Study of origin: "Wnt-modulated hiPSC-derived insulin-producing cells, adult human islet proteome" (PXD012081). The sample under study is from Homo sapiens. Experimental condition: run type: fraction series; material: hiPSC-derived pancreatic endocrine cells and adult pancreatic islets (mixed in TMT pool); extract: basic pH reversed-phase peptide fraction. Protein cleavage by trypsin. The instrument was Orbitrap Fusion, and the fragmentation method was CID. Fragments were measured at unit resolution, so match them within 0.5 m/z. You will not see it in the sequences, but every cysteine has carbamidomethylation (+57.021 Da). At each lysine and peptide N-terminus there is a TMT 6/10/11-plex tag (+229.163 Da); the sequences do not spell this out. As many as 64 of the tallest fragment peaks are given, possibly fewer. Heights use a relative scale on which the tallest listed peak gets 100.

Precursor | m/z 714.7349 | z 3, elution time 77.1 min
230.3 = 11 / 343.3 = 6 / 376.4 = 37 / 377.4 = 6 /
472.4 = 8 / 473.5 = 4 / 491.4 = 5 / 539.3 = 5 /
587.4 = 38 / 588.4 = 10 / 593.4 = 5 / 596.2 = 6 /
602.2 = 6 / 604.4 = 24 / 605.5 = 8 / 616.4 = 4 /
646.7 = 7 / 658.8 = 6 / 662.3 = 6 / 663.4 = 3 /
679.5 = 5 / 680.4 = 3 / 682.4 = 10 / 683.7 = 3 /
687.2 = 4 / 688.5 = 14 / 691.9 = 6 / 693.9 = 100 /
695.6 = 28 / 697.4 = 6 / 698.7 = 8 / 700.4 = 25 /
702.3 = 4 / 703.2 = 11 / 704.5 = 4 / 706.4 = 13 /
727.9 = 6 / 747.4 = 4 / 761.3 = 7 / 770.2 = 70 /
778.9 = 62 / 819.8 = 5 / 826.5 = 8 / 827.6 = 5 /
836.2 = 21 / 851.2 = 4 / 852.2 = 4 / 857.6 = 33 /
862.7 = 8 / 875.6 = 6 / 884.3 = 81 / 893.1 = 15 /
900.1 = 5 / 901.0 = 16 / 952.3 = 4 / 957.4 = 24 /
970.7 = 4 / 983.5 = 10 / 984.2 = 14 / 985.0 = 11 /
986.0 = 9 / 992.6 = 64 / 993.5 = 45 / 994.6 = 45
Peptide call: LEDTYTNKDLDK
Match confidence: near certain
Monoisotopic mass: 2141.1824 Da
Explained intensity: 40%
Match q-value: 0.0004
Protein match: Hydroxymethylglutaryl-CoA synthase, mitochondrial (HMGCS2, P54868)
Measured neutral mass: 2141.183 Da
Residues the ladder does not order: N7-D9
Matched peaks: 884.3: b11++; 770.2: b9++; 778.9: y9++; 587.4: b3+; 376.4: y1+; 604.4: y3+; 836.2: y10++; 688.5: b4+; 588.4: b3+ isotope; 472.4: b2+; 605.5: y3+ isotope; 826.5: b10++; 646.7: y7++; 596.2: y6++; 377.4: y1+ isotope; 727.9: y8++; 343.3: b1+; 491.4: y2+